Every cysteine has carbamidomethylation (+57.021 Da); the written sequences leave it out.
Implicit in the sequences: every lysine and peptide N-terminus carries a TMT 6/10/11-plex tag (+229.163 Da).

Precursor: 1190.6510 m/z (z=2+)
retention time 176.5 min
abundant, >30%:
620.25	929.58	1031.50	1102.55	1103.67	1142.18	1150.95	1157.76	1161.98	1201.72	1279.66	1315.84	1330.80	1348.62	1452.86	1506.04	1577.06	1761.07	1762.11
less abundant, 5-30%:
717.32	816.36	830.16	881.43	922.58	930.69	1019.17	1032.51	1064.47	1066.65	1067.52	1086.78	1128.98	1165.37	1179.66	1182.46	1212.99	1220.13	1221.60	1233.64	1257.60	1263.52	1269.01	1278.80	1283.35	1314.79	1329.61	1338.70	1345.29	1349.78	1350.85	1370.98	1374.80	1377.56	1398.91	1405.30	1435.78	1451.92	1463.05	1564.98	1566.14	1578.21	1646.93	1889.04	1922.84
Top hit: DFQPVLHLVALNSPLSGGMR
Certainty: very strong
Formula: C104[13C]4H175N28[15N]O29S
Protein: Collagen alpha-1(XVIII) chain (COL18A1, P39060)
Residues: 1576-1595
Species: Homo sapiens
Annotated peaks: [(620.25, "y6 or b3"), (717.32, "y7 or b4"), (816.36, "b5"), (881.43, "y17²⁺ or b14²⁺"), (929.58, "b6"), (930.69, "b6 M+1"), (1031.50, "y10"), (1032.51, "y10 M+1"), (1066.65, "b7"), (1102.55, "y11"), (1103.67, "y11 M+1"), (1179.66, "b8"), (1201.72, "y12"), (1278.80, "b9"), (1314.79, "y13"), (1451.92, "y14"), (1463.05, "b11"), (1564.98, "y15"), (1566.14, "y15 M+1"), (1577.06, "b12"), (1578.21, "b12 M+1"), (1646.93, "b13-NH3 or y16-NH3"), (1761.07, "y17"), (1889.04, "y18")]

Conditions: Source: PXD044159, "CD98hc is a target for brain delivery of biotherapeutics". Sample origin: Homo sapiens. Brain capillaries lysed in DDM buffer, sonicated, reduced/alkylated, TCA-precipitated, LysC/trypsin digested, TMT 10-plex labelled, pooled, high-pH reversed-phase fractionated into 8 fractions; LC-MS2/MS3 on Orbitrap Fusion. Digestion enzyme: trypsin. Acquired on Orbitrap Fusion with CID. Fragments were measured at unit resolution, so match them within 0.5 m/z.